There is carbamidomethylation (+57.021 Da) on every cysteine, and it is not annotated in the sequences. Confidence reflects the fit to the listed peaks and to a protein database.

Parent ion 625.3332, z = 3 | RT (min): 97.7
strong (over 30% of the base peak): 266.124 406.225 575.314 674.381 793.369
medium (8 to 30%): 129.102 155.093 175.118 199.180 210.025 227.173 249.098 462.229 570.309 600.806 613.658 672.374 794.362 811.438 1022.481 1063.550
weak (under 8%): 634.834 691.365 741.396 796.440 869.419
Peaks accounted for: 575.31 is y5, 674.38 is y6, 266.12 is b2, 406.23 is y7²⁺, 600.81 is b11²⁺, 811.44 is y7, 462.23 is y4, 249.10 is b2-NH3, 1063.55 is b10, 570.31 is y11²⁺, 175.12 is y1, 634.83 is y12²⁺, 691.37 is y13²⁺
Candidate sequences:
#1 HQQVIETGGLHVIASER	99%
Theoretical neutral mass: 1872.9806 Da
Mass error: -1.5 ppm
Share of listed intensity explained: 65%
Cleavages seen: 9 of 16
Protein match: Protein translocase subunit SecA (secA, Q88N69)
Precursor neutral mass: 1872.978 Da
Residues whose order the peaks leave open: H1-Q2, Q3-V4, T7-L10, A14-E16

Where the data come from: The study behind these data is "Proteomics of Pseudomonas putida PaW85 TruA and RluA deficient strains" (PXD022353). The sample is from Pseudomonas putida KT2440. Sample details: strain: PaW85 (KT2440 isogenic); material: whole cells; genotype: rluA deletion; medium: M9 glucose + casamino acids; time: mid-log phase. The protease here was trypsin. For these measurements the instrument was LTQ Orbitrap XL.